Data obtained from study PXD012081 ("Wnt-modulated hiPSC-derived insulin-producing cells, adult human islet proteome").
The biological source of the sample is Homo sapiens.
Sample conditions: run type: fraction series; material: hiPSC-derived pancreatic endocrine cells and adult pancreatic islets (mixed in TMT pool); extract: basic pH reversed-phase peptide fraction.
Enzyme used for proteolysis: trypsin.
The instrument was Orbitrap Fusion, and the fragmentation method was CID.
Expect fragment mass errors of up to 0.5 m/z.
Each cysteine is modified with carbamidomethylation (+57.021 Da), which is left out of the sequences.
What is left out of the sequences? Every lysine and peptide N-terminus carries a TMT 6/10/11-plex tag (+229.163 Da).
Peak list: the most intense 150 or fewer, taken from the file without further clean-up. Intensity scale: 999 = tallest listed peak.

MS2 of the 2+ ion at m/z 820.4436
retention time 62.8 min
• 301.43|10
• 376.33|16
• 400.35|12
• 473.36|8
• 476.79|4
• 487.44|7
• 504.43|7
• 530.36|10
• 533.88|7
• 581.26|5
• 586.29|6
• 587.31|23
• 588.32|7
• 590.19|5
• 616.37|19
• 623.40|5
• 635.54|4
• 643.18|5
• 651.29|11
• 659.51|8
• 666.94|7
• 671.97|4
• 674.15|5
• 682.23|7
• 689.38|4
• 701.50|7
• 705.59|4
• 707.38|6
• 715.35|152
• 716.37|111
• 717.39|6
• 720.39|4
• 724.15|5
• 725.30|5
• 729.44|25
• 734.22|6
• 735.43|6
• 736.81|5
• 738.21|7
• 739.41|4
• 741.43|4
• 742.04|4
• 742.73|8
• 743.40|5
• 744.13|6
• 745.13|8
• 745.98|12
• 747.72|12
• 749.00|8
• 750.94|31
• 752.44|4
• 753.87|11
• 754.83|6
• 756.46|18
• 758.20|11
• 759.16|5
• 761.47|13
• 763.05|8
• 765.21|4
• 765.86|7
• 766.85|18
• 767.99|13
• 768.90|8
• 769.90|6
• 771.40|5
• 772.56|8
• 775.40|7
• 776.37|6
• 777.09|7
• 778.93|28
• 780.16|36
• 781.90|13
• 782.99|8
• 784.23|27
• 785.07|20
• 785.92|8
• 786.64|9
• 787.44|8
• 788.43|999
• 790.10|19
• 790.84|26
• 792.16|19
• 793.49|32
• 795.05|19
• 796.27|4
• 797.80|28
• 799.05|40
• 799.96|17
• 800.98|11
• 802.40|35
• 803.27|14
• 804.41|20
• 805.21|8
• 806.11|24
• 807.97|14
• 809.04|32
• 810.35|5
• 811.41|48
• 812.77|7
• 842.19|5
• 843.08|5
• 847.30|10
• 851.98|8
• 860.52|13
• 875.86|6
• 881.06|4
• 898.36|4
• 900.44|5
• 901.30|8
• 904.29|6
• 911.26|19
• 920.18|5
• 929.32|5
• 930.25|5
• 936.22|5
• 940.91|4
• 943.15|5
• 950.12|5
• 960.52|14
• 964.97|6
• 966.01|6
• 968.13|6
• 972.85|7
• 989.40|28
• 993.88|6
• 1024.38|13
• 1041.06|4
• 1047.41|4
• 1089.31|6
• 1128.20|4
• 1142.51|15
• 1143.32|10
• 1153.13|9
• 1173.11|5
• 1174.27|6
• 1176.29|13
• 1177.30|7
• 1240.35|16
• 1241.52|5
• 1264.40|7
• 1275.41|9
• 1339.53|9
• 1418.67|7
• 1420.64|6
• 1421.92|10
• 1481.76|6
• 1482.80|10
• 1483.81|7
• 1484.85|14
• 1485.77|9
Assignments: 780.16 (y4); 729.44 (b5); 989.40 (b7 +ME); 811.41 (precursor-H2O++)
Top hit: AVSEIMEM(ox)QK [high, 90%]
Molecular formula: C64[13C]8H124N14[15N]2O22S2 | Precursor mass error: -0.0 ppm | Matched intensity: 5% | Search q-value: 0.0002 | From protein: Isoform 4 of Inhibitor of nuclear factor kappa-B kinase-interacting protein (IKBIP, Q70UQ0-4) | Location: 314-323 | Observed mass: 1638.873 Da